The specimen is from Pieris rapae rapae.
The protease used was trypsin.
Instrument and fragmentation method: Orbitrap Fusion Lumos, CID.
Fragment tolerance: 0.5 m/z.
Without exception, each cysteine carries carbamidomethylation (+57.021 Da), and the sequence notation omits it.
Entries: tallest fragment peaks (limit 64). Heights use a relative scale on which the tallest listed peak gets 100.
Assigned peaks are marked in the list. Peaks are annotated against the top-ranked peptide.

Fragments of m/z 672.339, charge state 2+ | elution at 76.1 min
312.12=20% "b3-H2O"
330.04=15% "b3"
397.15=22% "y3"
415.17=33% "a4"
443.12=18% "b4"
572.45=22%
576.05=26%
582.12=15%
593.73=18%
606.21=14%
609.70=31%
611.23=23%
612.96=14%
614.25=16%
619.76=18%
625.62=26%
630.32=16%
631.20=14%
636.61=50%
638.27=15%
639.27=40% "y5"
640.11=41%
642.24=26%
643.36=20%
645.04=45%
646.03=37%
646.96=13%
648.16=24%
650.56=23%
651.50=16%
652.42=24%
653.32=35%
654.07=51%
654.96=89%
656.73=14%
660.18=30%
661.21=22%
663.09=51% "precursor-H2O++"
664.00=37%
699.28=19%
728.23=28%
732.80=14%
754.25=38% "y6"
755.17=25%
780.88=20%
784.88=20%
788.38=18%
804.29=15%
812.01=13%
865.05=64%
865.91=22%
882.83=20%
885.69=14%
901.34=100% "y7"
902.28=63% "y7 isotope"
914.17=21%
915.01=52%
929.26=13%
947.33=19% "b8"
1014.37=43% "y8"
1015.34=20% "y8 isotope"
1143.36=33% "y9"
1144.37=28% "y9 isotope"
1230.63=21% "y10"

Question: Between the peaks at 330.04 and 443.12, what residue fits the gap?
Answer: They sit 113.08 apart, and that matches leucine or isoleucine (L/I) (residue mass 113.08).

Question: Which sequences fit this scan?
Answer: ISEIFDEISYK
Reliability: 99%
Close rivals: none

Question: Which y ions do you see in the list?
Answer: y3, y5, y6, y7, y8, y9 and y10.

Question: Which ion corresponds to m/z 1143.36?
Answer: That's y9 at m/z 1143.36, in other words the last 9 residues (EIFDEISYK), charge 1+.